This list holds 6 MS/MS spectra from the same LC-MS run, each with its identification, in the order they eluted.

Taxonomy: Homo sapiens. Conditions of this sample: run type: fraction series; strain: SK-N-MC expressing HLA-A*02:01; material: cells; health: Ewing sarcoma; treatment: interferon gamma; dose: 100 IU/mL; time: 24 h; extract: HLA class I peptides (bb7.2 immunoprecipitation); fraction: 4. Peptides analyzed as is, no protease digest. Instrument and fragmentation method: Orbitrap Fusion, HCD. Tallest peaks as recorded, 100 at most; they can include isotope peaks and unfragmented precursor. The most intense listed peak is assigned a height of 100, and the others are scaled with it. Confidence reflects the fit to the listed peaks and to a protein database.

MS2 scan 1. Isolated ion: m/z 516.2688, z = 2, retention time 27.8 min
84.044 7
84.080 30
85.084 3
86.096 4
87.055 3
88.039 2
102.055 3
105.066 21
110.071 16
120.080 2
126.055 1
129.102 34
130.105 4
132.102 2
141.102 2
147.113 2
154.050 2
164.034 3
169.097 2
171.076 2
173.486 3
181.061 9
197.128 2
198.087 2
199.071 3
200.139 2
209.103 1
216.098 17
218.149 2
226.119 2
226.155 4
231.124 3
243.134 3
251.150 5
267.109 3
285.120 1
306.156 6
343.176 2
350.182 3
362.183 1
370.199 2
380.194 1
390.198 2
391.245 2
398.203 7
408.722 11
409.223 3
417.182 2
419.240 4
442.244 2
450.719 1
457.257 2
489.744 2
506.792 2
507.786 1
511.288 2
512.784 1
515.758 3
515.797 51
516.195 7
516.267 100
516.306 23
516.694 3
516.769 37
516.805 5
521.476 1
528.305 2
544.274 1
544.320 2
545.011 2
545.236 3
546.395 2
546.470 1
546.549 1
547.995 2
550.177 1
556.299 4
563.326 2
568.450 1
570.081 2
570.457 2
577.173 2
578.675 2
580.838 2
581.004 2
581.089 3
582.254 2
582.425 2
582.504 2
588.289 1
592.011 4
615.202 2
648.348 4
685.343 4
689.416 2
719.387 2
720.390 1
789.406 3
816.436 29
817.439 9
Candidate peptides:
1. SQPAHLHEL [99%]
Fragment ions: p++ at 516.267; p++ isotope at 516.769; y_7 at 816.436; b_2 at 216.098; immonium H at 110.071; y_7++ at 408.722; y_7 isotope at 817.439; y_3 at 398.203; immonium E-H2O at 84.044; PAH internal at 306.156; immonium L/I at 86.096; PAHLHE internal at 685.343; PAHL internal at 419.240; PAHLH internal at 556.299; y_5 at 648.348; y_2-H2O at 243.134; b_2-NH3 at 199.071; immonium E at 102.055; y_7++ isotope at 409.223; y_4 at 511.288; y_6 at 719.387; b_2-H2O at 198.087; y_1 at 132.102; b_8++ at 450.719; y_6 isotope at 720.390; y_3-H2O at 380.194

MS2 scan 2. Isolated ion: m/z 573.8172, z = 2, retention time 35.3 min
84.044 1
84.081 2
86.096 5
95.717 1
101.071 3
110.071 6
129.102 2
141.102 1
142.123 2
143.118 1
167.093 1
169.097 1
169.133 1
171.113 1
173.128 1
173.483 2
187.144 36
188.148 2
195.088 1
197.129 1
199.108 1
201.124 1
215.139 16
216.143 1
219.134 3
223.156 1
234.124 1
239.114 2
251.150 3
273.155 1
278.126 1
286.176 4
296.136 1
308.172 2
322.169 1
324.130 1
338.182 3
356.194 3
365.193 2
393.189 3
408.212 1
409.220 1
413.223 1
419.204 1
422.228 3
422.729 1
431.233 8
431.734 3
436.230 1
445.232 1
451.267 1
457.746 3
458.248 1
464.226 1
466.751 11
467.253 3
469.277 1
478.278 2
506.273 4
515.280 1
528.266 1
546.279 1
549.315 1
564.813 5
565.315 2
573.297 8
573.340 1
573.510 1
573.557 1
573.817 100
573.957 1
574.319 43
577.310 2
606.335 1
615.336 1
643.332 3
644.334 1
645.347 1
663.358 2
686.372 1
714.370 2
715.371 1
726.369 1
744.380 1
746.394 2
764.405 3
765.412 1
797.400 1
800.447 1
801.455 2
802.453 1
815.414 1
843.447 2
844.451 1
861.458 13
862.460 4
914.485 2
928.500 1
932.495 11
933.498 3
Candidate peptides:
1. TIAPTGHLHTV [99%]
Fragment ions: p++ at 573.817; p++ isotope at 574.319; a_2 at 187.144; b_2 at 215.139; y_8 at 861.458; y_9 at 932.495; y_9++ at 466.751; y_8++ at 431.233; immonium H at 110.071; immonium L/I at 86.096; p-H2O++ at 564.813; b_3 at 286.176; y_8 isotope at 862.460; b_10-H2O++ at 506.273; y_9 isotope at 933.498; y_3-H2O at 338.182; HL internal at 251.150; y_9-H2O++ at 457.746; y_8++ isotope at 431.734; y_8-H2O++ at 422.228; y_2 at 219.134; y_9++ isotope at 467.253; PTGH internal at 393.189; PTGHLH internal at 643.332; y_7 at 764.405; y_3 at 356.194; y_8-H2O at 843.447; p-H2O++ isotope at 565.315; a_2 isotope at 188.148; y_6 at 663.358; y_9-H2O at 914.485; y_7-H2O at 746.394; GHL internal at 308.172; HT internal at 239.114; PT-CO internal at 171.113; TGH internal at 296.136; y_4-H2O at 451.267; y_8-H2O++ isotope at 422.729; AP-CO internal at 141.102; b_10++ at 515.280; y_4 at 469.277; GH internal at 195.088; TGHL internal at 409.220; HL-CO internal at 223.156; AP internal at 169.097; GH-CO internal at 167.093; PT internal at 199.108; y_5 at 606.335; b_9 at 928.500; y_9-H2O++ isotope at 458.248; y_7 isotope at 765.412; TGH-H2O internal at 278.126; GHLH internal at 445.232; y_6-H2O at 645.347; b_2 isotope at 216.143; y_8-H2O isotope at 844.451; b_2-H2O at 197.129; y_2-H2O at 201.124; PTGHLH internal isotope at 644.334

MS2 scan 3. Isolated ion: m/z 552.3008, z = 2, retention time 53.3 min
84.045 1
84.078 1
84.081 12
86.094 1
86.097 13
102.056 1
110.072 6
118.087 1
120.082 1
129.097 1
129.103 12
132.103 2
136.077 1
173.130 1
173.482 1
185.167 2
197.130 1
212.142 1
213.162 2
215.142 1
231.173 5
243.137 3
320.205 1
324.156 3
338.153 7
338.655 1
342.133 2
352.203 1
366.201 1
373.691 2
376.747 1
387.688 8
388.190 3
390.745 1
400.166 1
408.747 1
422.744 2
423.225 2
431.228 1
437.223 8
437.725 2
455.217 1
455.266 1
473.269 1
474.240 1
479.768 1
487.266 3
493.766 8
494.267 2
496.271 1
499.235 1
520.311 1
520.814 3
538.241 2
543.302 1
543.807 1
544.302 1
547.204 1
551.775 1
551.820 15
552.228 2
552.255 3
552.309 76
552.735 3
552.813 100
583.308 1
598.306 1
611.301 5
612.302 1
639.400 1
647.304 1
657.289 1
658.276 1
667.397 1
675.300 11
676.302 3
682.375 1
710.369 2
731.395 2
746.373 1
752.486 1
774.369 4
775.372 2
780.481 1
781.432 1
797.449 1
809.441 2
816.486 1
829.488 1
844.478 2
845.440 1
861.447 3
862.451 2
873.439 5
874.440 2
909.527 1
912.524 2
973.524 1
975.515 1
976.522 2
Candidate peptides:
1. KM[Oxidation]FDHVVLV [99%]
Fragment ions: p++ isotope at 552.813; p++ at 552.309; immonium L/I at 86.097; immonium K-NH3 at 84.081; b_5 at 675.300; b_7++ at 437.223; b_8++ at 493.766; b_6++ at 387.688; b_5++ at 338.153; immonium H at 110.072; b_5-CH4SO at 611.301; y_2 at 231.173; b_7 at 873.439; b_6 at 774.369; b_6++ isotope at 388.190; b_5 isotope at 676.302; b_8++ isotope at 494.267; b_7++ isotope at 437.725; b_7 isotope at 874.440; b_7-CH4SO at 809.441; b_4 at 538.241; b_6-CH4SO at 710.369; y_2-H2O at 213.162; b_6 isotope at 775.372; p-H2O++ at 543.302; b_5++ isotope at 338.655; p-H2O++ isotope at 543.807; FDH internal at 400.166; immonium F at 120.082; y_1 at 118.087; M[Oxidation]FDH internal at 547.204; a_7 at 845.440; b_5-NH3 at 658.276; a_6 at 746.373; b_5-H2O at 657.289; b_2-CH4SO at 212.142; y_8 at 975.515; FDHV internal at 499.235; b_4-CH4SO at 474.240; b_5-CH4SO isotope at 612.302; a_5 at 647.304
Another precursor seems to contribute: KM[Oxidation]DRALLEL (2+), giving y_1 at 132.103; b_6 at 731.395; y_7 at 829.488; b_7 at 844.478; b_8 at 973.524; y_8 at 976.522

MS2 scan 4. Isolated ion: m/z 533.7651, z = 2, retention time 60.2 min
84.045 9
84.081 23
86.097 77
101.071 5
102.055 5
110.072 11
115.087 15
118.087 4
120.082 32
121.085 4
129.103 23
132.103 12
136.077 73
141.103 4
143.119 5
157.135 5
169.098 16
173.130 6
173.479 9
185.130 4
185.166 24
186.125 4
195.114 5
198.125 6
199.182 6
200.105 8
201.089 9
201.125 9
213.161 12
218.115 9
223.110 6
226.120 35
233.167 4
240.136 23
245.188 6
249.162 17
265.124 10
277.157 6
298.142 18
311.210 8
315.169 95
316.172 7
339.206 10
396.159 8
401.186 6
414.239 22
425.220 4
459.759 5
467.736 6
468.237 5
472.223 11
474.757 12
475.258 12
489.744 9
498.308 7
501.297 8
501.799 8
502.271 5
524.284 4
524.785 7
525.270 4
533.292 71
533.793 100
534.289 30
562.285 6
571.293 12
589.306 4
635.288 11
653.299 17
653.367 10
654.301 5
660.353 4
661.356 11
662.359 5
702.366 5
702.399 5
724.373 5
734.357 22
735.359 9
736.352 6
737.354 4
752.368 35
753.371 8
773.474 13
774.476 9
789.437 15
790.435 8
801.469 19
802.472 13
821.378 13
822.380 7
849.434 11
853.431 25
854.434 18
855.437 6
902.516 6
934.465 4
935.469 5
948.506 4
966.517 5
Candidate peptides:
1. YSYPAAVPQA [99%]
Fragment ions: y_3 at 315.169; immonium Y at 136.077; b_7 at 752.368; PAA internal at 240.136; y_4 at 414.239; b_7-H2O at 734.357; y_3-NH3 at 298.142; b_6 at 653.299; b_6-H2O at 635.288; y_7 at 653.367; PAAV internal at 339.206; y_2-NH3 at 201.089; immonium Q-NH3 at 84.045; y_2 at 218.115; b_7-H2O isotope at 735.359; b_3-H2O at 396.159; b_7 isotope at 753.371; y_2-H2O at 200.105; y_3 isotope at 316.172; a_2 at 223.110; b_6 isotope at 654.301; a_7 at 724.373; immonium Q at 101.071
Another precursor seems to contribute: VLFREGVM[Oxidation]V (2+), giving y_1 at 118.087; b_2 at 213.161; y_2 at 265.124; b_6 at 702.399; b_7 at 801.469; y_7 at 853.431; b_8 at 948.506; y_8 at 966.517

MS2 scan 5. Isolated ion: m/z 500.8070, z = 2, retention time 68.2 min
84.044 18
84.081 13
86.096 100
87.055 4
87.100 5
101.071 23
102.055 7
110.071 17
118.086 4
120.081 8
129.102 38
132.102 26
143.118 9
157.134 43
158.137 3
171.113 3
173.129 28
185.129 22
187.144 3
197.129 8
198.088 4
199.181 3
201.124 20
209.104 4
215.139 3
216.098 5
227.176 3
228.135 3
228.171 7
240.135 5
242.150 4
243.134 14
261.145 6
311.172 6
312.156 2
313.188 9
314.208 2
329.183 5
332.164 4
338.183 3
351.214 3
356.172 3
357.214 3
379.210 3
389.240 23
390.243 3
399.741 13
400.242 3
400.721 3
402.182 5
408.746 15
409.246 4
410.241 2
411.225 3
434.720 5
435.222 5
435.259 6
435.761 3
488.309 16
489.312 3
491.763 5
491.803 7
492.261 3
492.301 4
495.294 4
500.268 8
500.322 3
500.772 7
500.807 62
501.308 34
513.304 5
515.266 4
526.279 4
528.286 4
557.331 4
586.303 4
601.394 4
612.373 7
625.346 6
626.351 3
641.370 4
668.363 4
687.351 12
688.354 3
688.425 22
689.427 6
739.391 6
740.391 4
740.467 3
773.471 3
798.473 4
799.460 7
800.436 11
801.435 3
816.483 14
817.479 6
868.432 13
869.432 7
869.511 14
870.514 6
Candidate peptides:
1. ALQSLVKEL [99%]
Fragment ions: immonium L/I at 86.096; p++ at 500.807; a_2 at 157.134; p++ isotope at 501.308; y_1 at 132.102; y_3 at 389.240; immonium Q at 101.071; y_6 at 688.425; b_2 at 185.129; immonium E-H2O at 84.044; y_4 at 488.309; y_7++ at 408.746; y_7 at 816.483; b_8 at 869.511; y_2-H2O at 243.134; immonium K-NH3 at 84.081; y_7-H2O++ at 399.741; b_3 at 313.188; immonium E at 102.055; b_6 at 612.373; p-H2O++ at 491.803; y_7-NH3 at 799.460; VK internal at 228.171; y_6 isotope at 689.427; b_8 isotope at 870.514; b_8++ at 435.259; LQS-H2O internal at 311.172; y_2 at 261.145; b_5 at 513.304; QS internal at 216.098; LQS internal at 329.183; immonium L/I isotope at 87.100; y_5 at 601.394; QS-H2O internal at 198.088; b_5-H2O at 495.294; y_7-H2O at 798.473; y_7++ isotope at 409.246; p-H2O++ isotope at 492.301; LQ internal at 242.150; b_8++ isotope at 435.761; y_7-H2O++ isotope at 400.242; VKE internal at 357.214; b_7 at 740.467; a_2 isotope at 158.137; y_3 isotope at 390.243; y_4 isotope at 489.312
Another precursor seems to contribute: SLLTAIHM[Oxidation]V (2+), giving y_1 at 118.086; b_2 at 201.124; b_3 at 314.208; y_3 at 402.182; y_4 at 515.266; y_5 at 586.303; y_6 at 687.351; y_7 at 800.436

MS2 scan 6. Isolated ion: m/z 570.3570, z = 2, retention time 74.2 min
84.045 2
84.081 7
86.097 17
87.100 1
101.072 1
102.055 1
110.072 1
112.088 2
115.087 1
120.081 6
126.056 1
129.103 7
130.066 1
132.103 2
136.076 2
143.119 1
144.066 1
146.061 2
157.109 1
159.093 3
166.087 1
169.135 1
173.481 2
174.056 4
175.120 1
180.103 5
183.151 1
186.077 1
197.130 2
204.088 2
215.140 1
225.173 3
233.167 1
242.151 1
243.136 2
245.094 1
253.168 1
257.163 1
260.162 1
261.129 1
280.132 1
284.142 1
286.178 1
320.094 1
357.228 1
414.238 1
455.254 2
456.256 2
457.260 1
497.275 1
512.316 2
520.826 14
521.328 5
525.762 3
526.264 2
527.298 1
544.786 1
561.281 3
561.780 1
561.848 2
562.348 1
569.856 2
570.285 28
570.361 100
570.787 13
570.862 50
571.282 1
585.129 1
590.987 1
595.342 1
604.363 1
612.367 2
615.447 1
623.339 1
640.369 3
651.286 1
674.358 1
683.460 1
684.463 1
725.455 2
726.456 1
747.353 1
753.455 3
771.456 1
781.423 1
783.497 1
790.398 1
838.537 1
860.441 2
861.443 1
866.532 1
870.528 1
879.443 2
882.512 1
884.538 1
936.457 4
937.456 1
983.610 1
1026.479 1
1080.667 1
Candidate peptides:
1. RISPWLLRV [99%]
Fragment ions: p++ at 570.361; p++ isotope at 570.862; immonium L/I at 86.097; b_6 at 753.455; immonium W at 159.093; b_5 at 640.369; p-NH3++ at 561.848; a_6 at 725.455; immonium R-NH3 at 112.088; a_5 at 612.367; p-NH3++ isotope at 562.348; y_7 at 870.528; a_7 at 838.537; y_2-NH3 at 257.163; b_2-NH3 at 253.168; b_7 at 866.532; y_8 at 983.610; y_6 at 783.497; a_6 isotope at 726.456; b_5-NH3 at 623.339; immonium L/I isotope at 87.100; b_3 at 357.228